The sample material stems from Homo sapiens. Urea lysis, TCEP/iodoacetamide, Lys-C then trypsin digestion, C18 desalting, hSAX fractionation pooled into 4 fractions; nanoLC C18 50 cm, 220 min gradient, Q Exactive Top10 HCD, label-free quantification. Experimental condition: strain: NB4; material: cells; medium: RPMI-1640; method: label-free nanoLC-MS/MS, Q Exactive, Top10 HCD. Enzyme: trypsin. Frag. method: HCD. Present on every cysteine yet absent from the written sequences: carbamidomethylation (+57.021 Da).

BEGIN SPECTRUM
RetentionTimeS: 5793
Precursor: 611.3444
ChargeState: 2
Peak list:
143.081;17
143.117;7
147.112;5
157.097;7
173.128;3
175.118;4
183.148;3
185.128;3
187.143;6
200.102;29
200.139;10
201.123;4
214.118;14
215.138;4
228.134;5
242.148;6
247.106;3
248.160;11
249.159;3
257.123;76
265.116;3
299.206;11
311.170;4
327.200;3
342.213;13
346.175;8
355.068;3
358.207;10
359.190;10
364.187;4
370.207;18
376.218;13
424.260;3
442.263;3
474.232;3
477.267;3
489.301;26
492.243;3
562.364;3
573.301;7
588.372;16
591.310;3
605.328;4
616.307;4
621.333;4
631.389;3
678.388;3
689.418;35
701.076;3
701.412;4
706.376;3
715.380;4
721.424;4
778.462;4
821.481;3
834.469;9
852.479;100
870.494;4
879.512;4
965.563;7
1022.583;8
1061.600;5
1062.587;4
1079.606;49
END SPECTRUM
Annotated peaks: 852.479 [y7], 257.123 [b3], 1079.606 [y10], 689.418 [y6], 200.102 [b2], 489.301 [y4], 370.207 [b4], 143.081 [b1], 588.372 [y5], 342.213 [a4], 376.218 [y3], 248.160 [y2], 359.190 [y3-NH3], 358.207 [y3-H2O], 834.469 [y7-H2O], 346.175 [int(YTV-H2O)], 1022.583 [y9], 965.563 [y8], 242.148 [int(LQ)], 228.134 [int(GGI)], 1061.600 [y10-H2O], 147.112 [y1], 616.307 [b6-H2O], 1062.587 [y10-NH3], 201.123 [int(TV)], 715.380 [b7-H2O], 364.187 [int(YTV)], 265.116 [int(YT)], 247.106 [int(YT-H2O)], 477.267 [int(IYTV)], 173.128 [int(TV-CO)], 442.263 [int(TVLQ)]
Proposed sequence: [Carbamyl]-VGGIYTVLQTK - 80%; alternatively [Carbamyl]-VGGIYTVIQTK - 20%
The sequence fits with Ile and with Leu.